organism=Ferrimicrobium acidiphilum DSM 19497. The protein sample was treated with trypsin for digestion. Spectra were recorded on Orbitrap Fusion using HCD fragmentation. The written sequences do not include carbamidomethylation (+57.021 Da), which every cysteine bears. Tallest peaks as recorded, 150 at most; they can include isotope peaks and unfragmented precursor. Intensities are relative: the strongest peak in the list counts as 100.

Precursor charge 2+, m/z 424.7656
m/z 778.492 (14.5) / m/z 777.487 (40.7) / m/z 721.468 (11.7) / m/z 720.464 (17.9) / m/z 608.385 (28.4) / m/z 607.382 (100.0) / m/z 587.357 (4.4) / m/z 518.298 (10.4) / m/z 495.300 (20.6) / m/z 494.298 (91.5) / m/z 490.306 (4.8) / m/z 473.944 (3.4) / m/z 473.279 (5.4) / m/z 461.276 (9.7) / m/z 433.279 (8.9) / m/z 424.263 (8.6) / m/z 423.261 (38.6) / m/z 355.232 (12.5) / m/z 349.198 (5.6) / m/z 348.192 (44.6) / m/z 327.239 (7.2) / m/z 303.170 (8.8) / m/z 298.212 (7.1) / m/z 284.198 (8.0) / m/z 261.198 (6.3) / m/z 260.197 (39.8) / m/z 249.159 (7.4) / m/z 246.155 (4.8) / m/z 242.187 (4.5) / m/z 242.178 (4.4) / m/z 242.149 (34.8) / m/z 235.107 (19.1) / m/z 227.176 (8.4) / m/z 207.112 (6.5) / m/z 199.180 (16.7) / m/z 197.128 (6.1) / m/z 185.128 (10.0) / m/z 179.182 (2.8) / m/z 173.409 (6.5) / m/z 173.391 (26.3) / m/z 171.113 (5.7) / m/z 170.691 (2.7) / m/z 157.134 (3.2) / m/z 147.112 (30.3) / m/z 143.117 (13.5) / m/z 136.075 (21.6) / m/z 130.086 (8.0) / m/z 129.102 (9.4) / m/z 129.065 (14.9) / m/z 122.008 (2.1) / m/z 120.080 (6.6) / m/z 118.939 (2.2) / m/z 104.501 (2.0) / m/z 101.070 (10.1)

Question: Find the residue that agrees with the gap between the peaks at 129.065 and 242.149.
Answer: The residue matching the gap of 113.084 is leucine or isoleucine (L/I), residue mass 113.084.

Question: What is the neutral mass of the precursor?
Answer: The expression (m/z − 1.00728) × 2 evaluates to 847.517 Da.

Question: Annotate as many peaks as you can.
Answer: {"101.070": "a2", "129.065": "b2", "129.102": "y1-H2O", "130.086": "y1-NH3", "136.075": "imm. Y", "143.117": "internal-GL-CO", "147.112": "y1", "157.134": "internal-LA-CO", "171.113": "internal-GL", "185.128": "internal-LA", "199.180": "internal-LL-CO", "207.112": "internal-AY-CO", "227.176": "internal-LL", "235.107": "internal-AY", "242.149": "b3", "242.187": "y2-H2O", "260.197": "y2", "261.198": "y2 M+1", "284.198": "internal-GLL", "298.212": "internal-LLA", "327.239": "a4", "348.192": "internal-LAY", "349.198": "internal-LAY M+1", "355.232": "b4", "461.276": "internal-LLAY", "494.298": "y4", "495.300": "y4 M+1", "607.382": "y5", "608.385": "y5 M+1", "720.464": "y6", "721.468": "y6 M+1", "777.487": "y7", "778.492": "y7 M+1"}

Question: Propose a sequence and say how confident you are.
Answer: AGLLAYLK
Assignment confidence: 0.99

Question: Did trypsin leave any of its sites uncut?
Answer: Missed sites: 0.